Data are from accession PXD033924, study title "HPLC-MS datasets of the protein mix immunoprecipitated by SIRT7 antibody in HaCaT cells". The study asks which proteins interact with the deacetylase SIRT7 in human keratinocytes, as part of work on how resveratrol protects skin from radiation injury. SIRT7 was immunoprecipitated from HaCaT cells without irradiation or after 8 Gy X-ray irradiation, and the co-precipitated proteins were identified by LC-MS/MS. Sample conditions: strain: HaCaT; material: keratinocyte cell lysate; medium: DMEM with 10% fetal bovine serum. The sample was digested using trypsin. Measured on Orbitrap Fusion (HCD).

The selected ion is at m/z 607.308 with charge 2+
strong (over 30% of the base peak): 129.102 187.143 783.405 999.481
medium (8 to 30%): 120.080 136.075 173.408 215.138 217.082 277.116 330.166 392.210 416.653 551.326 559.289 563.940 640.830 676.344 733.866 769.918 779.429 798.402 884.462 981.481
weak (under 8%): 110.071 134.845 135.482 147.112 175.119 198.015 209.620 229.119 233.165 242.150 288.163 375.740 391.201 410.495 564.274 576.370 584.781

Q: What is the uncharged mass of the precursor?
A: Using (m/z − 1.00728) × 2, the mass is 1212.601 Da.

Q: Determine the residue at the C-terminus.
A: Lysine, K.

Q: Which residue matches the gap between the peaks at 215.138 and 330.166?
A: Gap 115.028: aspartate (D), residue mass 115.027.

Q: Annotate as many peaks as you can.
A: 147.112 is y1 | 392.210 is y4 | 783.405 is y7 | 884.462 is y8 | 999.481 is y9 | 215.138 is b2 | 330.166 is b3 | 129.102 is y1-H2O | 981.481 is y9-H2O | 187.143 is a2 | 217.082 is int(DT) | 229.119 is int(LD) | 120.080 is Imm-F

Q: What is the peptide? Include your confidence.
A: TLDTPFFSTGK, 99%

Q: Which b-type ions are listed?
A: b2 and b3.

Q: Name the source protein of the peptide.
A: Centromere protein C (CENPC, Q03188), residues 861 to 871.